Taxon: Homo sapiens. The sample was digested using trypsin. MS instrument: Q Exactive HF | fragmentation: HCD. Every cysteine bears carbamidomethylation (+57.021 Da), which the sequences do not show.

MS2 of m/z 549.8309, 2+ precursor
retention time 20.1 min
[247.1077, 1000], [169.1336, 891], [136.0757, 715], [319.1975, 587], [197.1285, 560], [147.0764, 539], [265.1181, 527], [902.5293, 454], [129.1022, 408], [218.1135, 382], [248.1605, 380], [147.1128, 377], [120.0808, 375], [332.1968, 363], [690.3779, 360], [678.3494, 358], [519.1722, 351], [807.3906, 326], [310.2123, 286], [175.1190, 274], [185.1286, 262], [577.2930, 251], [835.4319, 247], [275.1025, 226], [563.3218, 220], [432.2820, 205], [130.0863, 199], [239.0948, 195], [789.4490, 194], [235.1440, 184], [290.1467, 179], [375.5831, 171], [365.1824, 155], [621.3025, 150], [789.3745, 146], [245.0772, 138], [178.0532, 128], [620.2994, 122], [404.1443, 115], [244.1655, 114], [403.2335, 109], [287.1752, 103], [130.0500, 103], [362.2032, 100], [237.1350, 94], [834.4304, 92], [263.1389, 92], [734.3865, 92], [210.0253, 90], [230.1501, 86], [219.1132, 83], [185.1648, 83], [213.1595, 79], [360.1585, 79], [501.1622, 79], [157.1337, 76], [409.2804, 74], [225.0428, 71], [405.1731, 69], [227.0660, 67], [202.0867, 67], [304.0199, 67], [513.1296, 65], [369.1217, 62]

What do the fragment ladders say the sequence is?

Precursor m/z 549.8309, charge 2+, neutral mass 1097.647 Da.

y ions: C-terminus first, starting mass water plus a proton (19.018):
y1 147.1128: +128.0950 = K
y2 248.1605: +101.0477 = T
y3 362.2032: +114.0427 = N
y5 577.2930: +215.0898 = perhaps N + T, or Q + S (order unknown)
y6 690.3779: +113.0849 = L/I
y7 789.4490: +99.0711 = V
y8 902.5293: +113.0803 = L/I
Subtracting the last y ion from MH+: 196.13 = perhaps P + V (order unknown)

Beginning at a proton (1.007), read the b ions from the N-terminus:
b2 197.1285: +196.1212 = perhaps P + V (order unknown)
b3 310.2123: +113.0838 = L/I
b4 409.2804: +99.0681 = V

So far the sequence reads [196.1212 Da]LVL[215.0898 Da]NTK, with masses in place of the unread parts. Each L may be isoleucine.

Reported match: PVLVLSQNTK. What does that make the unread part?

PV weighs 196.121, for the gap of 196.1212.
SQ weighs 215.091, for the gap of 215.0898.
Calculated mass 1097.644 Da; observed 1097.647 Da.

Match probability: 0.99
Fragment matches: y1-H2O+ 129.1022; y1-NH3+ 130.0863; y1+ 147.1128; a2+ 169.1336; b2+ 197.1285; y2-H2O+ 230.1501; y2+ 248.1605; b3+ 310.2123; y3+ 362.2032; b4+ 409.2804; y5+ 577.2930; y6+ 690.3779; y7+ 789.4490; y8+ 902.5293